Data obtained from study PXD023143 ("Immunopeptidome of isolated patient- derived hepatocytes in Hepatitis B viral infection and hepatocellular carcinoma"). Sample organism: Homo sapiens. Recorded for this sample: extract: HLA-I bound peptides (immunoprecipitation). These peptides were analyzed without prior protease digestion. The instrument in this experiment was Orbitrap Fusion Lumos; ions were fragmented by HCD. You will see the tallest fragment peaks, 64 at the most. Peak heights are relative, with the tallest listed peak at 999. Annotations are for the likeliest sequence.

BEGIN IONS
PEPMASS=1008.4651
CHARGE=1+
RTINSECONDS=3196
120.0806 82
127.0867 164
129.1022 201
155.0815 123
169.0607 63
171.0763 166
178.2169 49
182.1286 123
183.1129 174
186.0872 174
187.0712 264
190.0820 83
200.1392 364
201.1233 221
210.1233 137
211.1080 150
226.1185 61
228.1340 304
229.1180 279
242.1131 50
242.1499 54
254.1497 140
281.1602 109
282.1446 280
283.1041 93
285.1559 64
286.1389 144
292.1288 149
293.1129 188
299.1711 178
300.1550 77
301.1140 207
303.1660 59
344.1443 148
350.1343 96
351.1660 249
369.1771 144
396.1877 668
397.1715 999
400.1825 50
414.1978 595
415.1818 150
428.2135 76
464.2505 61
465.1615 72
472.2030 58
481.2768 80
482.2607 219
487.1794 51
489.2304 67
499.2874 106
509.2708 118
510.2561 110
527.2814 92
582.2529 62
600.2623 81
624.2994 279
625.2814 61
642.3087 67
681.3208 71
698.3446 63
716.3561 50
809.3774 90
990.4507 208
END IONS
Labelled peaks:
228.1340: b2 +QV
299.1711: b3 +A
414.1978: b4 +D
527.2814: b5 +I
642.3087: b6 +D
292.1288: y2-H2O
465.1615: y4-NH3
396.1877: b4-H2O
397.1715: b4-NH3
509.2708: b5-H2O
510.2561: b5-NH3
624.2994: b6-H2O
625.2814: b6-NH3
681.3208: b7-H2O
809.3774: b8-H2O
200.1392: a2
499.2874: a5
990.4507: prec-H2O
186.0872: internal GQ
187.0712: internal AD
201.1233: internal DI-CO
229.1180: internal DI
286.1389: internal VAD
300.1550: internal ADI
301.1140: internal DGQ
344.1443: internal DID
415.1818: internal ADID
Peptide matches:
1) QVADIDGQY [0.99]
Molecular formula: C43H65N11O17
Precursor error: +1.8 ppm
Share of listed intensity explained: 61%
Bonds covered: 5 of 8
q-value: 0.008
Species: Homo sapiens
Observed mass: 1007.458 Da
Residues whose order the peaks leave open: Q1-V2, G7-Y9